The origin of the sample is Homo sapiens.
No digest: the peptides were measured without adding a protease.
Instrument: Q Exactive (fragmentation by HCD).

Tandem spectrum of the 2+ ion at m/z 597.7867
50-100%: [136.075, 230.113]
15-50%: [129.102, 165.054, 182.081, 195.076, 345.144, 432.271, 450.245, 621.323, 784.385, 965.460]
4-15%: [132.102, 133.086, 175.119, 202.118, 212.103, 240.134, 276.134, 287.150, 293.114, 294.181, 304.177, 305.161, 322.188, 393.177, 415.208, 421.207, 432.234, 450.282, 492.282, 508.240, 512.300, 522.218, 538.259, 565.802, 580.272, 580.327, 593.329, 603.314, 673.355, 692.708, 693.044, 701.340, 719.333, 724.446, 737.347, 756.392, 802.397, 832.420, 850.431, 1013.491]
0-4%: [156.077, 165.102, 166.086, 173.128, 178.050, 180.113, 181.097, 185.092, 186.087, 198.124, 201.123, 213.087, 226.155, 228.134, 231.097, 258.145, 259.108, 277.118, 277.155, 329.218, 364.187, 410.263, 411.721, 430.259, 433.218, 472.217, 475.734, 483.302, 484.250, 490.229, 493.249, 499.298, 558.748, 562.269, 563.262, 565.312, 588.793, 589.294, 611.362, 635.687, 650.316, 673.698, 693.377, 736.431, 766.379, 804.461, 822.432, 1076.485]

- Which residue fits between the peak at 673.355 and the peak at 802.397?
  For a gap of 129.042, the match is glutamate (E), with residue mass 129.043.

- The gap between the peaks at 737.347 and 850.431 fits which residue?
  The difference is 113.084, which corresponds to leucine or isoleucine (L/I), residue mass 113.084.

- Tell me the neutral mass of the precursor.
  By the relation M = (m/z − 1.00728) × 2, M is 1193.559 Da.

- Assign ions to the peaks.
  * 182.081 = y1 +Y
* 345.144 = y2 +Y
* 673.355 = y5 +KSL
* 802.397 = y6 +E
* 965.460 = y7 +Y
* 230.113 = b2 +TQ
* 393.177 = b3 +Y
* 522.218 = b4 +E
* 650.316 = b5 +K
* 737.347 = b6 +S
* 850.431 = b7 +L
* 1013.491 = b8 +Y
* 784.385 = y6-H2O
* 1076.485 = y8-NH3
* 538.259 = y8-H2O++
* 212.103 = b2-H2O
* 213.087 = b2-NH3
* 719.333 = b6-H2O
* 832.420 = b7-H2O
* 202.118 = a2
* 822.432 = a7
* 173.128 = SL-CO internal
* 201.123 = SL internal
* 240.134 = EK-H2O internal
* 258.145 = EK internal
* 277.155 = LY internal
* 293.114 = YE internal
* 329.218 = KSL internal
* 364.187 = SLY internal
* 421.207 = YEK internal
* 492.282 = KSLY internal
* 508.240 = YEKS internal
* 136.075 = imm(Y)

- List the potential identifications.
  TQYEKSLYY (confidence 99%)

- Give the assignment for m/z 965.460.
  The ion y7 gives the peak at m/z 965.460; it corresponds to the last 7 residues (YEKSLYY), charge 1+.

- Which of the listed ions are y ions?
  y1, y2, y5, y6 and y7.